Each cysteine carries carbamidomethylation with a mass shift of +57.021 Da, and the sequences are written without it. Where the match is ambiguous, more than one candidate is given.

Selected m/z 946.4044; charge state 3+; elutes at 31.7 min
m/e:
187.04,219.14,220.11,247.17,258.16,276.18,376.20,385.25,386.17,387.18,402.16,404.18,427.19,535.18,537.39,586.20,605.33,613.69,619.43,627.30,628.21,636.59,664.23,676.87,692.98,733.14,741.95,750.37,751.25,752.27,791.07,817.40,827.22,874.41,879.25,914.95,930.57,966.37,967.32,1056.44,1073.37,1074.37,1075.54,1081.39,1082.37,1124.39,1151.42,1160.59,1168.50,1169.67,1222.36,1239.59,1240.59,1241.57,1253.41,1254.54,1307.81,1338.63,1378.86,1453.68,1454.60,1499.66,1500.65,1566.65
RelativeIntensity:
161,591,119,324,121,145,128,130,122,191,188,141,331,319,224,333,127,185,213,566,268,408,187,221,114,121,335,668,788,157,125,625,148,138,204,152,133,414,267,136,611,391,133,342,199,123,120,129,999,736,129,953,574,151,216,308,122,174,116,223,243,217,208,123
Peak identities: {"y2 +EK": 276.18, "y3 +Q": 404.18, "y4 +M": 535.18, "y5 +E": 664.23, "y6 +S": 751.25, "y8 +SQ": 966.37, "y9 +D": 1081.39, "y10 +S": 1168.50, "y11 +A": 1239.59, "y12 +V": 1338.63, "y13 +D": 1453.68, "y14 +L": 1566.65, "b2 +FV": 247.17, "b9": 1073.37, "b9^2": 537.39, "b10^2 +P": 586.20, "b11^2 +T": 636.59, "b12^2 +L": 692.98, "b13 +D": 1499.66, "b13^2": 750.37, "y2-18": 258.16, "y3-17": 387.18, "y10-17": 1151.42, "b9-17": 1056.44, "b11-18": 1253.41, "a2": 219.14, "b3 or y6^2": 376.20, "y7 or b16^2": 879.25, "y11-17 or y22-18^2": 1222.36, "y6+i": 752.27, "y8+i": 967.32, "b9+i": 1074.37, "y9+i": 1082.37, "y10+i": 1169.67, "y11+i": 1240.59, "y13+i": 1454.60, "b13+i": 1500.65}
Peptide call: FVENGCHDNPTLDVASDSQSEMQEK
Chance of being right: 99%
Competing matches: none found
Modifications: only the fixed ones
Bonds covered: 15 of 24
Protein's organism: Homo sapiens
Stretches of unproven order: F1-V2, E3-N9, S18-Q19, E24-K25

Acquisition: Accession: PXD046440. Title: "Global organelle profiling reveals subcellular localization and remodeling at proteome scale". Organisms in this study: Homo sapiens and Human coronavirus OC43. Recorded for this sample: strain: HEK293; material: cells. Digestion protease: trypsin. Spectra were acquired by HCD fragmentation; the instrument was Orbitrap Fusion Lumos. The fragment scans are low resolution (about ±0.5 m/z).